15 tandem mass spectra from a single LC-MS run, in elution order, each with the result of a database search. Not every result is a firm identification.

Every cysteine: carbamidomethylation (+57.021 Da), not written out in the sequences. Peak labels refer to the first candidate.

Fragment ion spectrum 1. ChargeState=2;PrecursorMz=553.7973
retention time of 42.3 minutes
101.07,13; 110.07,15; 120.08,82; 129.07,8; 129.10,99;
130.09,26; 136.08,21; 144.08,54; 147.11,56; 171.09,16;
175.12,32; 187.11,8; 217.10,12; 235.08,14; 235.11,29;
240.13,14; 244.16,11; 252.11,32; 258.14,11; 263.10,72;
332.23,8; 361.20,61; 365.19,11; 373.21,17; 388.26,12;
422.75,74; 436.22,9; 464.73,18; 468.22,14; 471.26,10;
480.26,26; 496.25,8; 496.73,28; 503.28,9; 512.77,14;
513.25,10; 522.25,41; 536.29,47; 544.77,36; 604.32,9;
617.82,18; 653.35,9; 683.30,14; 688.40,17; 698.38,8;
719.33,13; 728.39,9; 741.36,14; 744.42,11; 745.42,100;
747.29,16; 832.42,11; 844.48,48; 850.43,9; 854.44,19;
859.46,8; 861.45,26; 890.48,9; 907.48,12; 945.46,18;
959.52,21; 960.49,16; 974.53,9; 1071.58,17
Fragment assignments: 101.07 [Q immonium] | 120.08 [F immonium] | 129.10 [y1-H2O] | 130.09 [y1-NH3] | 147.11 [y1] | 235.11 [a2] | 258.14 [y2-NH3] | 263.10 [b2] | 373.21 [y7++] | 388.26 [y3] | 422.75 [y8++] | 471.26 [y9-H2O++] | 480.26 [y9++] | 503.28 [y4] | 688.40 [y6] | 719.33 [b7] | 728.39 [y7-NH3] | 745.42 [y7] | 832.42 [b8] | 844.48 [y8] | 959.52 [y9]
Best match: FDVGGKDIQK [confident]

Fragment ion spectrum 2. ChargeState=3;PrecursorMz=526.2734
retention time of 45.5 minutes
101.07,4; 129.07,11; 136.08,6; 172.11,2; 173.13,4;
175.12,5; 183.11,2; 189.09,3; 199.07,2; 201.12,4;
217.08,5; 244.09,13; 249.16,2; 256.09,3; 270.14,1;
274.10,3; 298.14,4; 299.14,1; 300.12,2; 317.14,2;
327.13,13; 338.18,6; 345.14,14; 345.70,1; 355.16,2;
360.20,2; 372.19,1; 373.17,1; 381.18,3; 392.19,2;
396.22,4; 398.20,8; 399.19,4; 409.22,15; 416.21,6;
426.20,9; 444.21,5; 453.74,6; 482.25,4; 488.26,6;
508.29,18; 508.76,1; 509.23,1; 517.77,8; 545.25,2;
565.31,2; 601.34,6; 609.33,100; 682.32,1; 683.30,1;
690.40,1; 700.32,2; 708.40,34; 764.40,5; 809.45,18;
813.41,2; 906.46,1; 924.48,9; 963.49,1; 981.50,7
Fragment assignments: 101.07 [a1] | 136.08 [Y immonium] | 175.12 [y1] | 360.20 [y3] | 398.20 [b8-H2O++] | 488.26 [y4] | 601.34 [y5] | 682.32 [b7-H2O] | 683.30 [b7-NH3] | 700.32 [b7] | 764.40 [y6] | 813.41 [b8]
Best match: QGKDAAEIYIQQGR [probable]
Another precursor seems to contribute: AGDTVTVAYR, charge 2, m/z 526.77; its peaks: 129.07 [b2] | 244.09 [b3] | 338.18 [y2] | 345.14 [b4] | 409.22 [y3] | 444.21 [b5] | 508.29 [y4] | 545.25 [b6] | 609.33 [y5] | 708.40 [y6] | 809.45 [y7] | 924.48 [y8] | 981.50 [y9]

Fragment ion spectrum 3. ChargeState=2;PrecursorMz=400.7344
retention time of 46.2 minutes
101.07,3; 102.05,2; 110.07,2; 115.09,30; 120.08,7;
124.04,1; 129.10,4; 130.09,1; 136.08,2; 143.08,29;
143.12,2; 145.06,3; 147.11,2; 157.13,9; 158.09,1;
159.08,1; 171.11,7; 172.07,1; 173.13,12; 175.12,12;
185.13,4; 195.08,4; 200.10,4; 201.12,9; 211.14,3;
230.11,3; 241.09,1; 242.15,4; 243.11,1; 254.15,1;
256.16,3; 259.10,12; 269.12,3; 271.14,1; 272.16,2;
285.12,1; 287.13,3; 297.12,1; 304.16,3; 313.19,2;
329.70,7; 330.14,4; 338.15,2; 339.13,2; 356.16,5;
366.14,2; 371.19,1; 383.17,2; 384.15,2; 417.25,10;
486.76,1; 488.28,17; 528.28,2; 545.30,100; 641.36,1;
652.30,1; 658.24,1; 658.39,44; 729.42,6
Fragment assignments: 102.05 [E immonium] | 115.09 [a2] | 143.08 [b2] | 143.12 [internal LG-CO] | 157.13 [internal AL-CO] | 158.09 [y1-NH3] | 171.11 [internal LG] | 175.12 [y1] | 185.13 [internal AL] | 242.15 [internal ALG] | 256.16 [b3] | 287.13 [y2-NH3] | 304.16 [y2] | 313.19 [b4] | 329.70 [y6++] | 371.19 [internal GALE] | 417.25 [y3] | 488.28 [y4] | 528.28 [y5-NH3] | 545.30 [y5] | 641.36 [y6-NH3] | 658.39 [y6] | 729.42 [y7]
Best match: AALGALER [confident]

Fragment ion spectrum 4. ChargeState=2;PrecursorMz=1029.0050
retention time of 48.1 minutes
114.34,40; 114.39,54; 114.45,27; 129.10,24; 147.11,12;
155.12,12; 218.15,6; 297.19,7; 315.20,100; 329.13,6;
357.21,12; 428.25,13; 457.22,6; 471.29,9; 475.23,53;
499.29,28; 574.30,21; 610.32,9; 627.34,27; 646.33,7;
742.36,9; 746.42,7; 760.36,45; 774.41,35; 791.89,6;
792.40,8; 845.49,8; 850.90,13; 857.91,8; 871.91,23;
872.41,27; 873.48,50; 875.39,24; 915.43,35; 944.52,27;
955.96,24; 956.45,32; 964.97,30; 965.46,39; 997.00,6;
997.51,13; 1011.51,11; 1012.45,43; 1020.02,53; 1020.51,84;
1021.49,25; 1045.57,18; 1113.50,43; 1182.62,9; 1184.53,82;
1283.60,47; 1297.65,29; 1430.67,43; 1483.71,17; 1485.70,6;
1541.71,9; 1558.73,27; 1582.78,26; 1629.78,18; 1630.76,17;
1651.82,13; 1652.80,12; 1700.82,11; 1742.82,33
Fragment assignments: 129.10 [y1-H2O] | 147.11 [y1] | 218.15 [y2] | 297.19 [y3-H2O] | 315.20 [y3] | 329.13 [internal CPA] | 357.21 [b3] | 428.25 [b4] | 457.22 [y4-H2O] | 471.29 [a5] | 475.23 [y4] | 499.29 [b5] | 574.30 [y5] | 610.32 [b6-NH3] | 627.34 [b6] | 742.36 [b14++] | 746.42 [a7] | 760.36 [y7] | 774.41 [b7] | 791.89 [b15++] | 850.90 [y16++] | 871.91 [b16++] | 872.41 [b16++ iso1] | 873.48 [b8] | 875.39 [y8] | 915.43 [y17++] | 944.52 [b9] | 955.96 [b18++] | 956.45 [y18-NH3++] | 964.97 [y18++] | 965.46 [y18++ iso1] | 1012.45 [y9] | 1045.57 [b10] | 1113.50 [y10] | 1182.62 [b11] | 1184.53 [y11] | 1283.60 [y12] | 1297.65 [b12] | 1430.67 [y13] | 1483.71 [b14] | 1541.71 [y14-NH3] | 1558.73 [y14] | 1582.78 [b15] | 1629.78 [y15] | 1700.82 [y16] | 1742.82 [b16]
Best match: KVEAAQFVATHDGEVCPAK [confident]

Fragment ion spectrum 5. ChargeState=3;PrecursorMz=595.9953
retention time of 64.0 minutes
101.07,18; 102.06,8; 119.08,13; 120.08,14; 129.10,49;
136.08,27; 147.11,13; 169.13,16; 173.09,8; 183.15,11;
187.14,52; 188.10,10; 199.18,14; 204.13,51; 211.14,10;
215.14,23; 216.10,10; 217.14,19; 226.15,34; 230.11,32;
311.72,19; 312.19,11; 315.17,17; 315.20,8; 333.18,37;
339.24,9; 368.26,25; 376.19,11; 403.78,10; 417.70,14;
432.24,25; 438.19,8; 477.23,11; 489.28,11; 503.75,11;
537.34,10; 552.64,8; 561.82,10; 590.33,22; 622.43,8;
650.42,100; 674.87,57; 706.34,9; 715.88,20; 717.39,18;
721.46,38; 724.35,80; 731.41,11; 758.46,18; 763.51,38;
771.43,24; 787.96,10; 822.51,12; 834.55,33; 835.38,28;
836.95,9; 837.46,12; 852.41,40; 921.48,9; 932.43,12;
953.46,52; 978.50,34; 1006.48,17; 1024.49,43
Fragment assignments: 102.06 [E immonium] | 129.10 [y1-H2O] | 147.11 [y1] | 217.14 [a2] | 226.15 [y2-H2O] | 771.43 [y13++] | 836.95 [y14++] | 837.46 [y14++ iso1]
Best match: LMAELKELETVERPK [possible]
Another precursor seems to contribute: LPKPTLIATQEYVEGK, charge 3, m/z 596.34; its peaks: 204.13 [y2] | 211.14 [b2] | 333.18 [y3] | 339.24 [b3] | 432.24 [y4] | 537.34 [b5] | 650.42 [b6] | 724.35 [y6] | 763.51 [b7] | 852.41 [y7] | 953.46 [y8] | 1024.49 [y9]

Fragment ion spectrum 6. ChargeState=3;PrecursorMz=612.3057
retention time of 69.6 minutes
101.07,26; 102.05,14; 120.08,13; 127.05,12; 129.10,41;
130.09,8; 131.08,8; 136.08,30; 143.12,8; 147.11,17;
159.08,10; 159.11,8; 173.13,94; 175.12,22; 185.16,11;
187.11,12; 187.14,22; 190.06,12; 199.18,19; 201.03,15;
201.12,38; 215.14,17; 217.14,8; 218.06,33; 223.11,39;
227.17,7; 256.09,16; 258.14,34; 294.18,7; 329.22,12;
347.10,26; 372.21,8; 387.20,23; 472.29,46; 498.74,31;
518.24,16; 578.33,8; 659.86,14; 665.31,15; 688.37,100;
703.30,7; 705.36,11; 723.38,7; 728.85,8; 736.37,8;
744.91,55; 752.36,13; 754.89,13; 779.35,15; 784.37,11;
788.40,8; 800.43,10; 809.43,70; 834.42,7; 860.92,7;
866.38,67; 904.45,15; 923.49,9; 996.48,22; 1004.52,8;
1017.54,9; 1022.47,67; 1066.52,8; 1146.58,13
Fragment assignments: 102.05 [E immonium] | 136.08 [Y immonium] | 175.12 [y1] | 190.06 [a2] | 218.06 [b2] | 347.10 [b3] | 372.21 [y6++] | 472.29 [y4] | 578.33 [y10++] | 659.86 [y11++] | 688.37 [y12++] | 744.91 [y13++] | 800.43 [y14-H2O++] | 809.43 [y14++]
Best match: GCEIGYILADRDPVTR [confident]

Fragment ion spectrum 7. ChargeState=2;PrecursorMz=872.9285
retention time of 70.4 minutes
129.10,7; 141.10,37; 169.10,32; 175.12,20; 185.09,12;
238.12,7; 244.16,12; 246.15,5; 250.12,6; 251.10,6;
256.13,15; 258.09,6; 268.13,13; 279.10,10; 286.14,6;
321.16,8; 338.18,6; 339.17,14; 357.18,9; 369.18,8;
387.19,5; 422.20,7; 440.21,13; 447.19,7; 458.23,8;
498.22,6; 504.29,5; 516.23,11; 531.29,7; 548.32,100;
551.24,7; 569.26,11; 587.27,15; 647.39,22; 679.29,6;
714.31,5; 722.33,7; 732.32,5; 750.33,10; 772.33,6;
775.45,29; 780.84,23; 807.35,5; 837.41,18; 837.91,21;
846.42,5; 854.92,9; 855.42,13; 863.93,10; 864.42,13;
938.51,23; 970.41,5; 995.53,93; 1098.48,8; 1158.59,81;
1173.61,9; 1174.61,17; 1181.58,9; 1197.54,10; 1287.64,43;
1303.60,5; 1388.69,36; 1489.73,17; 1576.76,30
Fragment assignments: 141.10 [a2] | 169.10 [b2] | 175.12 [y1] | 185.09 [internal PS] | 238.12 [b3-H2O] | 256.13 [b3] | 268.13 [internal PST-H2O] | 286.14 [internal PST] | 321.16 [y2-NH3] | 338.18 [y2] | 339.17 [b4-H2O] | 357.18 [b4] | 387.19 [internal PSTT] | 440.21 [b5-H2O] | 458.23 [b5] | 516.23 [internal PSTTE] | 531.29 [y4-NH3] | 548.32 [y4] | 569.26 [b6-H2O] | 587.27 [b6] | 647.39 [y5] | 679.29 [internal PSTTEY] | 722.33 [a7] | 732.32 [b7-H2O] | 750.33 [b7] | 775.45 [y6] | 807.35 [b8] | 837.41 [y14++] | 837.91 [y14++ iso1] | 863.93 [p-H2O++] | 864.42 [p-NH3++] | 938.51 [y7] | 970.41 [b9] | 995.53 [y8] | 1098.48 [b10] | 1158.59 [y9] | 1197.54 [b11] | 1287.64 [y10] | 1388.69 [y11] | 1489.73 [y12] | 1576.76 [y13]
Best match: APSTTEYGYQVPLYR [confident]

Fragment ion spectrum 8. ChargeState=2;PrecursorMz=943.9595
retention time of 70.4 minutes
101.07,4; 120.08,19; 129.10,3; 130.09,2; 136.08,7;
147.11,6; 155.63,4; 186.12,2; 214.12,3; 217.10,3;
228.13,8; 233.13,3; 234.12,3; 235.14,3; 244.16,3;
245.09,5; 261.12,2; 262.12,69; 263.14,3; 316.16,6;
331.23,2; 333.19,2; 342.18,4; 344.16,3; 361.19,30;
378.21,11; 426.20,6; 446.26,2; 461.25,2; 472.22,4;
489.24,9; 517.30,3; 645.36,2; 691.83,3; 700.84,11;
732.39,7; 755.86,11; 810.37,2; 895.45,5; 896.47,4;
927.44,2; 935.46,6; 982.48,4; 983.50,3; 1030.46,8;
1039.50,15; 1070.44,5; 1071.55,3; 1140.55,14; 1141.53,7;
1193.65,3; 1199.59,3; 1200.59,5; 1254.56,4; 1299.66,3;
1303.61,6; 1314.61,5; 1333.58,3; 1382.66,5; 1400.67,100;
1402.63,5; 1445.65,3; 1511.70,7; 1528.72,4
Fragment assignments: 101.07 [Q immonium] | 129.10 [y1-H2O] | 130.09 [y1-NH3] | 136.08 [Y immonium] | 147.11 [y1] | 235.14 [a2] | 244.16 [y2] | 263.14 [b2] | 426.20 [b3] | 896.47 [y8] | 1199.59 [y11]
Best match: YVYYVESSPADQLQPK [probable]

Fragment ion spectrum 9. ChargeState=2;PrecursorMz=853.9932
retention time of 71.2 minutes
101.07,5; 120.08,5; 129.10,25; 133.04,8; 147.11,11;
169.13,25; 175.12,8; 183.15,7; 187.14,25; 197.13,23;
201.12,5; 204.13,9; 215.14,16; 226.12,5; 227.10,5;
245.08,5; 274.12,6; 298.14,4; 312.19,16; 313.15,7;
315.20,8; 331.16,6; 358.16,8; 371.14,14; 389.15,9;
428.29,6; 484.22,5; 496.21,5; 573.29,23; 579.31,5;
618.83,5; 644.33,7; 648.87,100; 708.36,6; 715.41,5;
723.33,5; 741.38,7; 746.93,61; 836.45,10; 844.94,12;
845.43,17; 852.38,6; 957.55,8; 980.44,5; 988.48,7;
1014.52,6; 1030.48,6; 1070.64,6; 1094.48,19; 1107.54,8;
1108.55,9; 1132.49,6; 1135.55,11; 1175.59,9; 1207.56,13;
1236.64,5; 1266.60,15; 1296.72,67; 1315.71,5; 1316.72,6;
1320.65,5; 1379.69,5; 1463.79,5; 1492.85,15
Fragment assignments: 101.07 [Q immonium] | 175.12 [y1] | 187.14 [a2] | 197.13 [b2-H2O] | 215.14 [b2] | 227.10 [internal PE] | 312.19 [b3] | 648.87 [y11++] | 715.41 [y6] | 746.93 [y13++] | 957.55 [y8] | 1070.64 [y9] | 1296.72 [y11] | 1492.85 [y13]
Best match: TLPVPELNKEVQAIR [confident]
Another precursor seems to contribute: EVCLLNQENIM[+15.9949]DSK, charge 2, m/z 854.89; its peaks: 147.11 [y1] | 389.15 [b3] | 496.21 [y4] | 723.33 [y6] | 852.38 [y7] | 980.44 [y8] | 1094.48 [y9] | 1207.56 [y10] | 1320.65 [y11]

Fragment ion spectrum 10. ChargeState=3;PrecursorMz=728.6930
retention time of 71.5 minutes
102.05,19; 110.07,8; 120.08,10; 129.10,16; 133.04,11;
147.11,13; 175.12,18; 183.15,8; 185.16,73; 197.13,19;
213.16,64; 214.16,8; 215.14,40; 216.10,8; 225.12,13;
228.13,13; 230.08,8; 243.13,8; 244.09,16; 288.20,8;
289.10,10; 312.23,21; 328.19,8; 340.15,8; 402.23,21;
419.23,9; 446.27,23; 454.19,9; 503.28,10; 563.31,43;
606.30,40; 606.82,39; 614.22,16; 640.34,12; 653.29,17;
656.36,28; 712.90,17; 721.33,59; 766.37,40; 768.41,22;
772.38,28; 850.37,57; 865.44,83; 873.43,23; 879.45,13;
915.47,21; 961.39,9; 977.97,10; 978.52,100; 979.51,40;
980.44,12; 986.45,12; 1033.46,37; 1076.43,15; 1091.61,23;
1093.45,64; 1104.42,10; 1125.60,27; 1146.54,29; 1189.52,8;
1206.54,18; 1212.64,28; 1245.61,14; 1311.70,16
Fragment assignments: 102.05 [a1] | 110.07 [H immonium] | 120.08 [F immonium] | 129.10 [y1-H2O] | 133.04 [C(cam) immonium] | 147.11 [y1] | 215.14 [a2] | 225.12 [b2-H2O] | 243.13 [b2] | 402.23 [y4] | 454.19 [b4-H2O] | 503.28 [y5] | 563.31 [y10++] | 606.82 [y11++] | 614.22 [b5-H2O] | 640.34 [y6] | 656.36 [y12++] | 712.90 [y13++] | 915.47 [y8] | 1125.60 [y10] | 1212.64 [y11] | 1311.70 [y12]
Best match: ELDNCQIVSPIFQHTPSAK [confident]
Another precursor seems to contribute: LVDVSHDVIINEEDCGTLR, charge 3, m/z 728.69; its peaks: 175.12 [y1] | 213.16 [b2] | 288.20 [y2] | 328.19 [b3] | 446.27 [y4] | 606.30 [y5] | 721.33 [y6] | 766.37 [b7] | 850.37 [y7] | 865.44 [b8] | 978.52 [b9] | 1091.61 [b10] | 1093.45 [y9] | 1206.54 [y10]

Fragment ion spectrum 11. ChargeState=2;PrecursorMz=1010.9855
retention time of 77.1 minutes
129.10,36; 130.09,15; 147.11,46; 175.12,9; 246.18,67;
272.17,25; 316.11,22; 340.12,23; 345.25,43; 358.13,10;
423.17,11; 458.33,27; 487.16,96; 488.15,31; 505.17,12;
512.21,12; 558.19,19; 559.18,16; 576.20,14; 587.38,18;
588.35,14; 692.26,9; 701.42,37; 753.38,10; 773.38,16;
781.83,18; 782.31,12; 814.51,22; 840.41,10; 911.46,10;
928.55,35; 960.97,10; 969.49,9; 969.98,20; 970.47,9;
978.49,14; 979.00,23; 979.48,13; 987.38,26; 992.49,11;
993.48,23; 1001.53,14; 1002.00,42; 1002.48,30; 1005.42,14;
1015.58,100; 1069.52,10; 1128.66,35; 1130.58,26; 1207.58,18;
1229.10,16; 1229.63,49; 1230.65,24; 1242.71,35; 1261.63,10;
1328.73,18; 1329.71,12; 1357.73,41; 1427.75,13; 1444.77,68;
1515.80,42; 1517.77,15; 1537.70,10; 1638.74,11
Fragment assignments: 129.10 [y1-H2O] | 130.09 [y1-NH3] | 147.11 [y1] | 246.18 [y2] | 340.12 [b4-H2O] | 345.25 [y3] | 358.13 [b4] | 458.33 [y4] | 487.16 [b5-H2O] | 505.17 [b5] | 512.21 [b6-CH4SO] | 559.18 [b6-NH3] | 576.20 [b6] | 587.38 [y5] | 701.42 [y6] | 814.51 [y7] | 928.55 [y8] | 978.49 [p-CH4SO++] | 979.00 [p-CH4SO++ iso1] | 987.38 [b10-H2O] | 1015.58 [y9] | 1128.66 [y10] | 1242.71 [y11] | 1357.73 [y12] | 1427.75 [y13-NH3] | 1444.77 [y13] | 1515.80 [y14]
Best match: EGGNM[+15.9949]ASDNLSNLNELVVK via the M+1 peak [probable]

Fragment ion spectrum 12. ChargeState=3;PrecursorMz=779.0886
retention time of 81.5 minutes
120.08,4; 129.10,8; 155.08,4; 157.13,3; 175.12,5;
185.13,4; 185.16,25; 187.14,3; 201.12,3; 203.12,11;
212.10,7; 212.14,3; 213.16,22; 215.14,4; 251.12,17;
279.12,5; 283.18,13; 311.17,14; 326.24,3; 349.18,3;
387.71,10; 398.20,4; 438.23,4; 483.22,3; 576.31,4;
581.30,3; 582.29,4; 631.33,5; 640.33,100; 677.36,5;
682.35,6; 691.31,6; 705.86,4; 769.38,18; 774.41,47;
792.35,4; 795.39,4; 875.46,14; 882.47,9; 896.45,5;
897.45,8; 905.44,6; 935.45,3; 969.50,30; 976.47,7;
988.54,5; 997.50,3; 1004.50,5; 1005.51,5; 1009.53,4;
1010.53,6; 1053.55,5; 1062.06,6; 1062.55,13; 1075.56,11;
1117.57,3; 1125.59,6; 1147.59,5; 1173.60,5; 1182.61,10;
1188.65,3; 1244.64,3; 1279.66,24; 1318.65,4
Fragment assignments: 120.08 [F immonium] | 175.12 [y1] | 185.16 [a2] | 213.16 [b2] | 326.24 [b3] | 349.18 [y3] | 387.71 [y7++] | 438.23 [y8++] | 576.31 [y5] | 677.36 [y6] | 774.41 [y7] | 875.46 [y8] | 988.54 [y9] | 1005.51 [y18++] | 1062.06 [y19++] | 1062.55 [y19++ iso1] | 1075.56 [y10] | 1147.59 [b10] | 1188.65 [y11]
Best match: IVLTDFSNKEISLTPTQVSSR [confident]
Another precursor seems to contribute: FMPGGVSLSTSAFTR, charge 2, m/z 779.39; its peaks: 279.12 [b2] | 581.30 [y5] | 682.35 [y6] | 769.38 [y7] | 882.47 [y8] | 969.50 [y9] | 1125.59 [y11] | 1182.61 [y12] | 1279.66 [y13]

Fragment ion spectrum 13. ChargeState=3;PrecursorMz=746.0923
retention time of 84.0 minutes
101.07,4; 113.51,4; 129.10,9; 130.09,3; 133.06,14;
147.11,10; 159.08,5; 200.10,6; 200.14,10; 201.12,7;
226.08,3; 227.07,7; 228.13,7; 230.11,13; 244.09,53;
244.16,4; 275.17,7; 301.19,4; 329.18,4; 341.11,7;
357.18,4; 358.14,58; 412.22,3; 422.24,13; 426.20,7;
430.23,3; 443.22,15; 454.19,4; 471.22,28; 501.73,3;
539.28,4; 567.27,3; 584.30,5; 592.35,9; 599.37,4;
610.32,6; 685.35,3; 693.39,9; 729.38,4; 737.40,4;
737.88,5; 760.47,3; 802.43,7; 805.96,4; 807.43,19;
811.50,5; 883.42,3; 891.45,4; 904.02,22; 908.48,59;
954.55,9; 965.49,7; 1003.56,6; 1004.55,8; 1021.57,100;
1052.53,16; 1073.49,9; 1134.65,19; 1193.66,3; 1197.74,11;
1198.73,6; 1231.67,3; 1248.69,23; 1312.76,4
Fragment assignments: 101.07 [Q immonium] | 159.08 [b2] | 230.11 [b3] | 301.19 [a4] | 329.18 [b4] | 412.22 [b5-H2O] | 430.23 [b5] | 599.37 [y11++] | 760.47 [y7] | 805.96 [y15++] | 904.02 [y17++] | 954.55 [y18++] | 1197.74 [y11] | 1312.76 [y12]
Best match: TGAVTPVANLDPVQLSGTIVKR [probable]
Another precursor seems to contribute: DQNILTNTGLFQK, charge 2, m/z 746.39; its peaks: 147.11 [y1] | 244.09 [b2] | 275.17 [y2] | 358.14 [b3] | 422.24 [y3] | 471.22 [b4] | 592.35 [y5] | 685.35 [b6] | 693.39 [y6] | 807.43 [y7] | 908.48 [y8] | 1021.57 [y9] | 1134.65 [y10] | 1248.69 [y11]

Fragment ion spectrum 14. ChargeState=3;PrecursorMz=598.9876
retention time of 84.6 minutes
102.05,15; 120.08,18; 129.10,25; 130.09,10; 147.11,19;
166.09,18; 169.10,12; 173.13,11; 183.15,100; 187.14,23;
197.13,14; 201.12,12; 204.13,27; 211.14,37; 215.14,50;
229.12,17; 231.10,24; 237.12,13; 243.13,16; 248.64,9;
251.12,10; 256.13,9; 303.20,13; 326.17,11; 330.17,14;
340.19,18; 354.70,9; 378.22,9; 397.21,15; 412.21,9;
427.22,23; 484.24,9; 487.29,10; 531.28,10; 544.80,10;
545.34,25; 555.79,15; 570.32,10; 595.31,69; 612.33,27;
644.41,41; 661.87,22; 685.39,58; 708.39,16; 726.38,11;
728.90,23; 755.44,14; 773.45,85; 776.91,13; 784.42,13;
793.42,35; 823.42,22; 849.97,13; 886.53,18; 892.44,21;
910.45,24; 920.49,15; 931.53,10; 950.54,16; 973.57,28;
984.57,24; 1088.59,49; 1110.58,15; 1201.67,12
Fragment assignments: 102.05 [a1] | 129.10 [y1-H2O] | 130.09 [y1-NH3] | 147.11 [y1] | 215.14 [a2] | 243.13 [b2] | 326.17 [b3-H2O] | 330.17 [internal TEV] | 555.79 [y10++] | 612.33 [y11++] | 661.87 [y12++] | 726.38 [y13++] | 776.91 [y14++] | 1110.58 [y10]
Best match: EITEVIDEAHAIVLDK [probable]

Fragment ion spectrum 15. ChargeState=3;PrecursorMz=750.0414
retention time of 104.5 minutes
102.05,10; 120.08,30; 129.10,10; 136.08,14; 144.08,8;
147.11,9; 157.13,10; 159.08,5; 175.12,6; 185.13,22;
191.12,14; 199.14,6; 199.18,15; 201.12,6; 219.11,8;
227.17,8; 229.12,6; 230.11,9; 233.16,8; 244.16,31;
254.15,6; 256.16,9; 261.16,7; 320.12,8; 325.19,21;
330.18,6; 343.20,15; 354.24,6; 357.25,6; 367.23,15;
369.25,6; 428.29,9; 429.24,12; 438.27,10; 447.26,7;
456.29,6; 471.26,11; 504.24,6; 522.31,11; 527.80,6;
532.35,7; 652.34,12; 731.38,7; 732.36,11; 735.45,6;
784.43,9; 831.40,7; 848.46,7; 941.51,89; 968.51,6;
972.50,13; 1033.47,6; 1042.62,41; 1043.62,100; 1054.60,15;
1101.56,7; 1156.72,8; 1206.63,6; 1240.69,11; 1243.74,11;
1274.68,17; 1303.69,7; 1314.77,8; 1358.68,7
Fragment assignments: 102.05 [E immonium] | 120.08 [F immonium] | 129.10 [y1-H2O] | 136.08 [Y immonium] | 147.11 [y1] | 191.12 [a2] | 219.11 [b2] | 244.16 [y2] | 357.25 [y3] | 504.24 [b5] | 732.36 [b7] | 784.43 [y6] | 972.50 [y8] | 1101.56 [y9]
Best match: AFGEVVEVASSAESTYTYIPK [probable]

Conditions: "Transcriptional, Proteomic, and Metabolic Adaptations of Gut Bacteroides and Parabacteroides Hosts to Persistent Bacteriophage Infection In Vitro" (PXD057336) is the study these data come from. Enzymatic digestion was performed using trypsin. Instrument used: Orbitrap Exploris 480. Fragmentation used: HCD.